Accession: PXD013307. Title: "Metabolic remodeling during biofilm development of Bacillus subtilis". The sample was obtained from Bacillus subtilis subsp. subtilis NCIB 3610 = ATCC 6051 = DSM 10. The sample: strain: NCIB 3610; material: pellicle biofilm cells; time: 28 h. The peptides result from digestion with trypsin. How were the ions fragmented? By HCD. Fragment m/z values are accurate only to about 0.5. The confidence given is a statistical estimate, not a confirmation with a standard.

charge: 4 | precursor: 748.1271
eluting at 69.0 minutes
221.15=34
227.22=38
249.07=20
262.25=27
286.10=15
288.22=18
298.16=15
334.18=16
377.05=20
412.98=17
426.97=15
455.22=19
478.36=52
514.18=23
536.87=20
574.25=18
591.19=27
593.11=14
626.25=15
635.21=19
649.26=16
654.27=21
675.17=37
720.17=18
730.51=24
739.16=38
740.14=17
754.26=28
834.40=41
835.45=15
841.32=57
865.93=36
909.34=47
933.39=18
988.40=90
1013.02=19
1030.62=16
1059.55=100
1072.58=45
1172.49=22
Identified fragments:
ion	m/z
y3	377.05
y5	593.11
y9	933.39
b11	1072.58
b11^2	536.87
y10-H2O	1030.62
Candidate: SGKLVVGATMKPGDWSETPDLGGLESVMK, doubtful, 35%; else ANGDSIGGIVEVIVEGMPVGVGSYVHYDR, doubtful, 25%
The fragments do not clearly separate these candidates.